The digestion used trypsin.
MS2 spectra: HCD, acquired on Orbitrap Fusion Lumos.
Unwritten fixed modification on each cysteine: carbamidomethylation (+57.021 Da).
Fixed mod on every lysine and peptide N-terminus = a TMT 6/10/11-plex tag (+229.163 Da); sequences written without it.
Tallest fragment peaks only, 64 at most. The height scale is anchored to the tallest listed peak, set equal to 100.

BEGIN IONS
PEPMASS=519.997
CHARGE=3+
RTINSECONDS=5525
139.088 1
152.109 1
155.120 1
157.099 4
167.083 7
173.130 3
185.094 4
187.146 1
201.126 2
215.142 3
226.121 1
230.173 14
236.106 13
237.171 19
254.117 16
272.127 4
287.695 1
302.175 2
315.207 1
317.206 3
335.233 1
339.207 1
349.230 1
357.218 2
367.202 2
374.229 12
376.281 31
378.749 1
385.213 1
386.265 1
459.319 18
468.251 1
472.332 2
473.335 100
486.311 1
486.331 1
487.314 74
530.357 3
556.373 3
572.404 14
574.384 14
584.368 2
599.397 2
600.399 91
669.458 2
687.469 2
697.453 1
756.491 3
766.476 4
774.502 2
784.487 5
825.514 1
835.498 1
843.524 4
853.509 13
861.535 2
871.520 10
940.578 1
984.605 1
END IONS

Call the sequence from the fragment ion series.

Neutral precursor mass: 1556.969 Da, from m/z 519.997 at charge 3+.

Stepping through the y ions from the C-terminus, beginning from water plus a proton (19.018):
y1 376.281: +357.263 = K(+229.16)
y2 473.335: +97.054 = P
y3 574.384: +101.049 = T
y4 687.469: +113.085 = L/I
y5 774.502: +87.033 = S
y6 861.535: +87.033 = S
What is left from the last y ion to MH+: 696.44 = residues left unassigned

b series, N-terminal residue first, counted from a proton (1.007):
b1 317.206: +316.199 = S with the terminal +229.16
b2 374.229: +57.023 = G
b3 487.314: +113.085 = L/I
b4 600.399: +113.085 = L/I
b5 697.453: +97.054 = P
b6 784.487: +87.034 = S
b7 871.520: +87.033 = S
b8 984.605: +113.085 = L/I
Remainder from the last b ion to MH+ minus water: 555.36 = residues left unassigned

The match is SGLIPSSLTPK (calculated mass 1556.954 Da). The ladders do not distinguish L from I.

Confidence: very high, 99%
Fragment assignments: 376.281: y1; 473.335: y2; 237.171: y2²⁺; 574.384: y3; 287.695: y3²⁺; 687.469: y4; 774.502: y5; 861.535: y6; 317.206: b1; 374.229: b2; 487.314: b3; 600.399: b4; 697.453: b5; 784.487: b6; 871.520: b7; 984.605: b8; 556.373: y3-H2O; 669.458: y4-H2O; 335.233: y4-H2O²⁺; 756.491: y5-H2O; 378.749: y5-H2O²⁺; 843.524: y6-H2O; 940.578: y7-H2O; 584.368: y9-NH3²⁺; 766.476: b6-H2O; 853.509: b7-H2O; 459.319: a3; 572.404: a4; 157.099: internal-PS-CO; 167.083: internal-PS-H2O; 173.130: internal-SL-CO; 185.094: internal-PS; 187.146: internal-LT-CO; 201.126: internal-SL; 215.142: internal-LT; 254.117: internal-PSS-H2O; 272.127: internal-PSS; 302.175: internal-SLT; 385.213: internal-IPSS; 230.173: whole tag